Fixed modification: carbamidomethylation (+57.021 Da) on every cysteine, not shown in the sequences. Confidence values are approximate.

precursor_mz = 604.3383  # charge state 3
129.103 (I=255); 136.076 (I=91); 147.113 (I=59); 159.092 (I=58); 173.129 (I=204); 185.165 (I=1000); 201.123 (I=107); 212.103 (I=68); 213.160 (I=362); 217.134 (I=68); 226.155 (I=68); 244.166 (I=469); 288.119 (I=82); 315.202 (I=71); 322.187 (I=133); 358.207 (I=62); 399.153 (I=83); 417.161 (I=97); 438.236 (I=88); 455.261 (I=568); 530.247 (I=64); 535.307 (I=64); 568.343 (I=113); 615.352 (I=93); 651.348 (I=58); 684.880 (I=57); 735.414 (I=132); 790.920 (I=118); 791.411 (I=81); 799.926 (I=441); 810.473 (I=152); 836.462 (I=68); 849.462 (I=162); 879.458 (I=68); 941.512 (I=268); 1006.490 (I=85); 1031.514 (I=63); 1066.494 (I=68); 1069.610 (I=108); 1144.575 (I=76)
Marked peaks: y1-18 (129.103), y1 (147.113), a2 (185.165), PN internal (212.103), b2 (213.160), y2-18 (226.155), y2 (244.166), y3 (358.207), y4-17 (438.236), y4 (455.261), y5 (568.343), y14-18(2+) (790.920), y14-17(2+) (791.411), y14(2+) (799.926), y7 (810.473), y15(2+) (849.462)
Proposed peptide: LVEAEALKM(+15.99)EIIPNPK
Conf.: confident, 99%
Modified residues: oxidation on M9
Chemical formula: C81H139N19O25S
Monoisotopic mass: 1809.9910 Da
Mass error: +1.1 ppm
Explained intensity: 64%
Observed mass: 1809.993 Da

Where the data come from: Proteogenomic comparison of the nitrogen-fixing actinobacterium Frankia alni in symbiosis (Alnus glutinosa root nodules, 21 days after inoculation) with nitrogen-replete pure cultures grown on propionate and ammonium. Proteins were quantified by spectral counting to find those more or less abundant in nodules. Peptides were generated by digestion with trypsin. Run on Q Exactive HF.